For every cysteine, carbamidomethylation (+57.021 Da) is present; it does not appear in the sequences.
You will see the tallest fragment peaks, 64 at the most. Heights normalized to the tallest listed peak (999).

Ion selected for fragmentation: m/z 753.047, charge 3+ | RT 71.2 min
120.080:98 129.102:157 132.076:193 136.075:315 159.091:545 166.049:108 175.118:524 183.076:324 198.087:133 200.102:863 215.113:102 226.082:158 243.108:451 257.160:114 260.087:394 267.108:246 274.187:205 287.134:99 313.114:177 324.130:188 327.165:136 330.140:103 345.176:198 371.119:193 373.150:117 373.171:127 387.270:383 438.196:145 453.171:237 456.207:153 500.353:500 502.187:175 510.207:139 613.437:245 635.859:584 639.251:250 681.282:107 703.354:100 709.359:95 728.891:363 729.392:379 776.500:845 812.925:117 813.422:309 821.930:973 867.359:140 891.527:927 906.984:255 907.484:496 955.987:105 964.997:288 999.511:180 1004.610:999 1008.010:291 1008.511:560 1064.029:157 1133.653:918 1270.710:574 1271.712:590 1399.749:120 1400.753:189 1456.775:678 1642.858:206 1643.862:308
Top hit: (carb)-AQSDGIWGEHEIDYILLVR
ID confidence: confident
Neutral mass: 2256.119 Da
Order not fixed by the main ion series: A1-Q2
Assignments: 1004.61 is y8+, 821.93 is y13++, 891.53 is y7+, 1133.65 is y9+, 776.50 is y6+, 1456.78 is y12+, 1271.71 is y10+ iso1, 635.86 is y10++, 1270.71 is y10+, 1008.51 is y17++ iso1, 159.09 is immonium W, 175.12 is y1+, 500.35 is y4+, 907.48 is y15++ iso1, 243.11 is b2+, 260.09 is int. SDG, 387.27 is y3+, 729.39 is y12++ iso1, 728.89 is y12++, 136.08 is immonium Y, 813.42 is y13-NH3++, 1643.86 is y13+ iso1, 1008.01 is y17++, 906.98 is y15++, 267.11 is int. EH, 613.44 is y5+, 453.17 is int. GEHE, 1642.86 is y13+, 274.19 is y2+, 1400.75 is y11+ iso1, 324.13 is int. GEH, 313.11 is b3-NH3+, 502.19 is b5+, 226.08 is b2-NH3+, 510.21 is int. WGEH, 373.17 is int. SDGI, 1399.75 is y11+, 373.15 is int. WGE, 812.93 is y13-H2O++, 257.16 is y2-NH3+, 955.99 is y16-NH3++, 330.14 is b3+, 215.11 is a2+

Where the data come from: The sample was sourced from Homo sapiens. Proteins were digested with trypsin. Method used for fragmentation: HCD.